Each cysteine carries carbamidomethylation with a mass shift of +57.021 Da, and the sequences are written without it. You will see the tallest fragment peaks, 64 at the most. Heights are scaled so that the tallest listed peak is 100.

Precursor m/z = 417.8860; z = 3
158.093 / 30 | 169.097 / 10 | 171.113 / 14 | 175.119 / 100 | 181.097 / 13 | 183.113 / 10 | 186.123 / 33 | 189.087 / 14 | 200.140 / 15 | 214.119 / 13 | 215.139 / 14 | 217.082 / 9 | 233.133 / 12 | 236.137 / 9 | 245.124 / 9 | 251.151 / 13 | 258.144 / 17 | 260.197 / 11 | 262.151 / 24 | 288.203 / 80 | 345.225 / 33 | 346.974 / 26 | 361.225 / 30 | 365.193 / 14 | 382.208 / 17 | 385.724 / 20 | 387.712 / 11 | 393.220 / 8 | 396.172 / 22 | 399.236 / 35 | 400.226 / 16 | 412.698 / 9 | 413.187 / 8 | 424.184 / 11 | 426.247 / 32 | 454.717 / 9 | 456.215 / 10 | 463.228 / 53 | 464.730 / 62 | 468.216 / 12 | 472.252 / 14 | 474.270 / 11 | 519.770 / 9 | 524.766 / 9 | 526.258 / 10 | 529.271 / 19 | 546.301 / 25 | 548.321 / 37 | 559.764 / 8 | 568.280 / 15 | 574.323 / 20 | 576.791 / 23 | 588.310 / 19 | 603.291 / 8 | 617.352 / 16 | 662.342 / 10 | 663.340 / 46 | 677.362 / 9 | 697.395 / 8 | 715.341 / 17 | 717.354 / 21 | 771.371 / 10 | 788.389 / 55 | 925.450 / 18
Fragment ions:
175.119 → y1 +R
288.203 → y2 +L
345.225 → y3 +G
474.270 → y4 +E
588.310 → y5 +N
717.354 → y6 +E
788.389 → y7 +A
925.450 → y8 +H
463.228 → y8(2+)
519.770 → y9(2+) +L
576.791 → y10(2+) +N
214.119 → b2 +VN
158.093 → y1-NH3
771.371 → y7-NH3
454.717 → y8-NH3(2+)
568.280 → y10-NH3(2+)
186.123 → a2
171.113 → GL internal
251.151 → LH internal
365.193 → NLH internal
Shortlist:
#1 VNLHAENEGLR | 99%
Error: -0.5 ppm
Intensity explained: 43%
Backbone bonds with an ion: 10 of 10
Protein: Cyclic pyranopterin monophosphate synthase (moaC, O66810)
Location: 149-159
Measured neutral mass: 1250.636 Da
Residues the ladder does not order: none

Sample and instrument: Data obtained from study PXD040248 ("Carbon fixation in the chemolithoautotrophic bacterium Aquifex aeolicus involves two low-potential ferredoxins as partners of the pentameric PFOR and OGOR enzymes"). Sample organism: Aquifex aeolicus. Sample conditions: strain: VF5; material: cells; medium: SME mineral medium with H2/CO2 and thiosulfate; time: late exponential phase; extract: soluble fraction. Peptides were produced with trypsin as the protease. The instrument in this experiment was Q Exactive; ions were fragmented by HCD.